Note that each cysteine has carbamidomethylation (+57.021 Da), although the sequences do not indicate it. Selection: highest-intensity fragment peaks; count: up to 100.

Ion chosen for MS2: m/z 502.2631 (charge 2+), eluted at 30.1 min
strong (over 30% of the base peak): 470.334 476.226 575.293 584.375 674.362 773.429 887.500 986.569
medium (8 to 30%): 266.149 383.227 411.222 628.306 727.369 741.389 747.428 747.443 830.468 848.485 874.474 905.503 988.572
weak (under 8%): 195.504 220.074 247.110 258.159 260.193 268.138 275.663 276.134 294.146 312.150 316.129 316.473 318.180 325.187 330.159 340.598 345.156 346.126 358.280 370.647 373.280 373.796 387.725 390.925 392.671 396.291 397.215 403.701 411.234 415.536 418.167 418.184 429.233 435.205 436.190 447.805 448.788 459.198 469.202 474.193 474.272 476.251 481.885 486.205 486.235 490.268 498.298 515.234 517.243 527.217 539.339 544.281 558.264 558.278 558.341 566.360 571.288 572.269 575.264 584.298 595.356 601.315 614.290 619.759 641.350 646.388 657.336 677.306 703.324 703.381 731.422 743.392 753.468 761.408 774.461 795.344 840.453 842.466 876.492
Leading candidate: ETVVVWDR
How sure: 99%
Precursor error: -1.8 ppm | Share of listed intensity explained: 37% | Bonds covered: 5 of 7 | Species: Caulobacter vibrioides | Observed mass: 1002.512 Da | Order not shown by the fragments: W6-R8
Assigned peaks:
b4-H2O 411.222
b4 429.233
y3-NH3 459.198
y3 476.226
y4-NH3 558.264
y4 575.293
y5-NH3 657.336
y5 674.362
y6 773.429
y7 874.474
Apparently also in the isolation window: VGTYNPLLK [z=2] - y3 373.280, y4 470.334, y5 584.375, y6 747.443, y7 848.485, y8 905.503

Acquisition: The origin of the sample is Caulobacter vibrioides NA1000. Proteolysis was carried out with trypsin. Instrument | timsTOF Pro.